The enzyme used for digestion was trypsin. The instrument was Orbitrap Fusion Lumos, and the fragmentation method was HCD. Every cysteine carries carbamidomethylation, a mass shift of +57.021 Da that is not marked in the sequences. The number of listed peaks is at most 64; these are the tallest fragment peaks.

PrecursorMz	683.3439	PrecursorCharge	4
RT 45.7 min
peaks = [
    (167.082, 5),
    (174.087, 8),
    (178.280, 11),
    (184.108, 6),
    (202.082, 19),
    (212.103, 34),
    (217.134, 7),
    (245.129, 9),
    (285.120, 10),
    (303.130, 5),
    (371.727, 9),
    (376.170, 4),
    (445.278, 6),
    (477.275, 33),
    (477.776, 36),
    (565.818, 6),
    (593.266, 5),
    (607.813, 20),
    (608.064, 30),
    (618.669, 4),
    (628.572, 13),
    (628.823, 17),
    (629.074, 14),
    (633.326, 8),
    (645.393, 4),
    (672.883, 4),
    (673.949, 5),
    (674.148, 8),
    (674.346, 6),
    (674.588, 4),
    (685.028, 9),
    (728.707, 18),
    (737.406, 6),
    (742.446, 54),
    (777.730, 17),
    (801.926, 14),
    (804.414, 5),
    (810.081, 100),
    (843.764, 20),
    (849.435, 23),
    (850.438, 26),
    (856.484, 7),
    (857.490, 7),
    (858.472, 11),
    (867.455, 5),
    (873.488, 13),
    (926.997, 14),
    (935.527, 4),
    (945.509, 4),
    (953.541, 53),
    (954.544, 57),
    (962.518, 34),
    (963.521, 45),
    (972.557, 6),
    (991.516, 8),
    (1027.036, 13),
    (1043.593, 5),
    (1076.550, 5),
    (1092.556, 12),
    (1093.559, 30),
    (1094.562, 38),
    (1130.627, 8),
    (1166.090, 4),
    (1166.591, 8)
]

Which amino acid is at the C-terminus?
Lysine (K)

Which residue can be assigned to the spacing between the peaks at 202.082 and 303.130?
The residue mass of threonine (T) is 101.048, which matches the gap of 101.048.

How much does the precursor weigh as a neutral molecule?
Neutral mass = 4 × (m/z − 1.00728) = 2729.346 Da.

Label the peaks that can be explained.
y7 (873.488); y8 (972.557); y9 (1043.593); y10 (1130.627); y10 2+ (565.818); y12 2+ (672.883); y13 2+ (737.406); y14 2+ (801.926); y15 2+ (858.472); y16 2+ (926.997); y17 2+ (991.516); y18 2+ (1027.036); y18 3+ (685.028); y19 2+ (1092.556); y19 3+ (728.707); y20 2+ (1166.090); y20 3+ (777.730); y21 3+ (810.081); y21 4+ (607.813); y22 3+ (843.764); b2 (202.082); b3 (303.130); y8-H2O (954.544); y8-H2O 2+ (477.776); b3-H2O (285.120); a2 (174.087); internal PF-CO (217.134); internal PF (245.129); internal PFM (376.170); y21 4+ M+1 (608.064); y20 2+ M+1 (1166.591)

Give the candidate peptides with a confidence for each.
NSTPFMAEHLEETLSAVTNNRQLK, 99%
Likely co-fragmented peptide: KLESYLDLMPNPSLAQVK/3 at m/z 682.70, with y4 (445.278); y6 (645.393); y7 (742.446); b7 (849.435); y8 (856.484); y9 (953.541); b8 (962.518); b9 (1093.559)